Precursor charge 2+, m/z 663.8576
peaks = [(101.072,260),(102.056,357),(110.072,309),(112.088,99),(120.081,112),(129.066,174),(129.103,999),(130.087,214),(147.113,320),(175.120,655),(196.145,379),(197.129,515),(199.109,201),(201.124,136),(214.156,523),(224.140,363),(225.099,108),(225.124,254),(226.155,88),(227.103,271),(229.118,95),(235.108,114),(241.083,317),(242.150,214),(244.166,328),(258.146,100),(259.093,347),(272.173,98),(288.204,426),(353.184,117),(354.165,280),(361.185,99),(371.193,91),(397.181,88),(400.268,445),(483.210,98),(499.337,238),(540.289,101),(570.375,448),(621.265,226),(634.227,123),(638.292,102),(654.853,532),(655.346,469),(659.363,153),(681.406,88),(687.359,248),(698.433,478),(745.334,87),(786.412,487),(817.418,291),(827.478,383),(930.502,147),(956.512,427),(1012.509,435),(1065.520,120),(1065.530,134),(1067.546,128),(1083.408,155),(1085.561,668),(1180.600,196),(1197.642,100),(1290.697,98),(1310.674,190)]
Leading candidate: QLEEEQAVRPK (0.90)
Elemental formula: C56H95N17O20; Calculated mass: 1325.6939 Da; Mass error: +5.1 ppm; Share of listed intensity explained: 59%; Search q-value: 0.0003; Protein match: G2/mitotic-specific cyclin-B1 (CCNB1, P14635); Position in protein: 180-190; Observed mass: 1325.701 Da; Residues the ladder does not order: Q1-L2
Fragment matches: 147.113 [y1], 244.166 [y2], 400.268 [y3], 499.337 [y4], 570.375 [y5], 698.433 [y6], 827.478 [y7], 956.512 [y8], 1085.561 [y9], 242.150 [b2], 371.193 [b3], 1180.600 [b10], 129.103 [y1-H2O], 130.087 [y1-NH3], 226.155 [y2-H2O], 681.406 [y6-NH3], 1067.546 [y9-H2O], 224.140 [b2-H2O], 225.124 [b2-NH3], 353.184 [b3-H2O], 354.165 [b3-NH3], 483.210 [b4-NH3], 1065.530 [b9-H2O], 101.072 [a1], 214.156 [a2], 654.853 [p-H2O++], 655.346 [p-NH3++], 241.083 [internal EE-H2O], 259.093 [internal EE], 102.056 [imm E], 112.088 [imm R-NH3]

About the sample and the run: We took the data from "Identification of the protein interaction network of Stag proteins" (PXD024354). Sampled organism(s): Homo sapiens. The proteins were cleaved with trypsin. Acquired on Q Exactive. The software merged each recognised isotope cluster into one peak at charge 1.